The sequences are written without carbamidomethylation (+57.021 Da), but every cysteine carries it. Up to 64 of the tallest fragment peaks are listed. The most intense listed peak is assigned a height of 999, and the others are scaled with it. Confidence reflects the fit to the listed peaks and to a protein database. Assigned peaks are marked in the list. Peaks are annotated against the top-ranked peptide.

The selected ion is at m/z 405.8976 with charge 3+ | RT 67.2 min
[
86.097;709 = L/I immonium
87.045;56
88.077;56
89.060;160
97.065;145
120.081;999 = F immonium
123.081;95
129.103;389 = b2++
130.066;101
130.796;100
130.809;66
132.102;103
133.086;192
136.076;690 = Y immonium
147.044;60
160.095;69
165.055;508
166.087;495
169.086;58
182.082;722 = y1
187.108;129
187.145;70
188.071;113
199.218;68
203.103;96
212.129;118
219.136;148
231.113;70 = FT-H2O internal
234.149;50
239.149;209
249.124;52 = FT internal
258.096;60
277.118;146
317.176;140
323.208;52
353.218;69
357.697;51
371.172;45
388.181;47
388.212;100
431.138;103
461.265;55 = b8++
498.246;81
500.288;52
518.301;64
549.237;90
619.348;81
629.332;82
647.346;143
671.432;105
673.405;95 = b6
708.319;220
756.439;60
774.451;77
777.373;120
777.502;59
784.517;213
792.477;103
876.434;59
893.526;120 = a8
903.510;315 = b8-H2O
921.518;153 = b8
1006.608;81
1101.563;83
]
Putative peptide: KKYGPVFTIY [0.90]
Elemental formula: C61H90N12O14; Precursor error: +0.8 ppm; Explained intensity: 43%; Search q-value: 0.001; Observed mass: 1214.671 Da; Residues whose order the peaks leave open: Y3-V6, F7-T8

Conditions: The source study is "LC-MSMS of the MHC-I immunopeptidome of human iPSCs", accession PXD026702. organism=Homo sapiens. Digestion enzyme: none used. The experiment used Q Exactive HF as its mass spectrometer.